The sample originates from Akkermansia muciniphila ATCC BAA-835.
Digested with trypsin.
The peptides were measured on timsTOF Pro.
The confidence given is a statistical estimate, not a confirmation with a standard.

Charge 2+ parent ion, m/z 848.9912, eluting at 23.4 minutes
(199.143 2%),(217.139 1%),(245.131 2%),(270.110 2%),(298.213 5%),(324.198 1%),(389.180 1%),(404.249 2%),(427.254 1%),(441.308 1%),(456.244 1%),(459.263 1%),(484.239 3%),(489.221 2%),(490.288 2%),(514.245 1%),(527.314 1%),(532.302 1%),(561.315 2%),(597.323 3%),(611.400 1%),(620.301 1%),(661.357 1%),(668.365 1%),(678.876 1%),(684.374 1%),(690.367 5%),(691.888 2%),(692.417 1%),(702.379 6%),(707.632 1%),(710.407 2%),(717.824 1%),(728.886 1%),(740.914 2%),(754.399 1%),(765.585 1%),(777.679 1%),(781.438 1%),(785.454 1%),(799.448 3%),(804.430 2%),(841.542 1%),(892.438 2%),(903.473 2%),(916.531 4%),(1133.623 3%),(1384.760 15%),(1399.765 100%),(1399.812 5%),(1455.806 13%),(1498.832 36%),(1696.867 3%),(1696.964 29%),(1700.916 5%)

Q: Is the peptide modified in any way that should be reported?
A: Negative.

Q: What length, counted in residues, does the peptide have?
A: The peptide has 16 residues.

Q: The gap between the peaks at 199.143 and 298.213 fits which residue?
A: It works out to 99.070, which fits valine (V) (residue mass 99.068).

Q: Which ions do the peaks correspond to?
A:
- y4, 490.288
- y5 +A, 561.315
- y6 +E, 690.367
- y8 +II, 916.531
- y13, 1399.765
- y14 +V, 1498.832
- y15^2 +V, 799.448
- b2 +VV, 199.143
- b3 +V, 298.213
- b7, 668.365
- b8 +L, 781.438
- y7-H2O, 785.454
- y13-NH3^2, 691.888
- y14-H2O^2, 740.914
- precursor, 1696.964
- internal-PGD, 270.110
- internal-IIEA, 427.254
- internal-TLII, 441.308
- internal-PGDTL, 484.239
- internal-PGDTLI, 597.323

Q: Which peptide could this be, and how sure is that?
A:
#1 VVVPGDTLIIEAELTK	confident

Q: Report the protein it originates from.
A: Multifunctional fusion protein (lpxC, B2UNL5), residues 392 to 407.

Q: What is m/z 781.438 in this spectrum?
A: What appears at m/z 781.438 is b8, namely the first 8 residues (VVVPGDTL), charge 1+.

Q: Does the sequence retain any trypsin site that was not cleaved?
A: Missed cleavages: none.